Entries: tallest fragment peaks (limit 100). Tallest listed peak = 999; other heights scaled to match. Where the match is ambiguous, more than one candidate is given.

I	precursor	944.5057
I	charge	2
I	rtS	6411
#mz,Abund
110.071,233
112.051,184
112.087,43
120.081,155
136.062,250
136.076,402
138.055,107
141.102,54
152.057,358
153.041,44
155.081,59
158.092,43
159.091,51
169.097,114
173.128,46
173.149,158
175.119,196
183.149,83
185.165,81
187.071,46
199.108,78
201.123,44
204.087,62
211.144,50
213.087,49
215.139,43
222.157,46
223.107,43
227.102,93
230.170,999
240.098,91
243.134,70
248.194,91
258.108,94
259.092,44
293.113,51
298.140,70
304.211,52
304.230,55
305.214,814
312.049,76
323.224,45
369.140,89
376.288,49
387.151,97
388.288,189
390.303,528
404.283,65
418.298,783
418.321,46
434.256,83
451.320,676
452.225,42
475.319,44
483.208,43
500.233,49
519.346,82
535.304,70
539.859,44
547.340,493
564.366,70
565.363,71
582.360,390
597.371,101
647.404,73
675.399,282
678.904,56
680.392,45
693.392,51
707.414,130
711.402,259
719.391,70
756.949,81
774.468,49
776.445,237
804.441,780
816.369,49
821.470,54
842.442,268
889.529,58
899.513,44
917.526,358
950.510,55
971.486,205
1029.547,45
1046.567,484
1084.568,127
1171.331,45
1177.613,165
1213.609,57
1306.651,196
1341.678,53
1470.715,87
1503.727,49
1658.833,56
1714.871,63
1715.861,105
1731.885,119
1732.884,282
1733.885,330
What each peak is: 451.32 (y1 +K(tmtpro)) | 582.36 (y2 +M) | 711.40 (y3 +E) | 842.44 (y4 +M) | 971.49 (y5 +E) | 1084.57 (y6 +I) | 1213.61 (y7 +E) | 1341.68 (y8 +Q) | 1470.72 (y9 +E) | 418.30 (b1 +(tmtpro)-I) | 547.34 (b2 +E) | 675.40 (b3 +Q) | 804.44 (b4 +E) | 917.53 (b5 +I) | 1046.57 (b6 +E) | 1177.61 (b7 +M) | 1306.65 (b8 +E) | 693.39 (y3-H2O) | 899.51 (b5-H2O) | 1029.55 (b6-NH3) | 390.30 (a1) | 519.35 (a2) | 647.40 (a3) | 776.45 (a4) | 889.53 (a5) | 215.14 (int(EI-CO)) | 240.10 (int(EQ-H2O)) | 243.13 (int(EI)) | 258.11 (int(EQ)) | 369.14 (int(EQE-H2O)) | 387.15 (int(EQE)) | 500.23 (int(EQEI)) | 305.21 (cleaved tag)
Likeliest peptide: (tmtpro)-IEQEIEMEMK(tmtpro) (prob. 99%)
PTMs: a TMTpro tag on the N-terminus and a TMTpro tag on K10 | Molecular formula: C69[13C]14H140N14[15N]4O26S2 | Theoretical neutral mass: 1886.9979 Da | Precursor mass error: -0.5 ppm | Matched intensity: 53% | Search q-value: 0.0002 | From protein: Titin (TTN, Q8WZ42) | Protein positions: 3444-3453 | Species: Homo sapiens | Measured neutral mass: 1886.997 Da | Order not shown by the fragments: none

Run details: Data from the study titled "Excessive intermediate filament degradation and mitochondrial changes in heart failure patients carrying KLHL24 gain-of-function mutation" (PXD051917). In terms of species, the sample is from Homo sapiens. Proteins were digested with trypsin. The mass spectrometer used was Orbitrap Exploris 480, with HCD as the fragmentation method.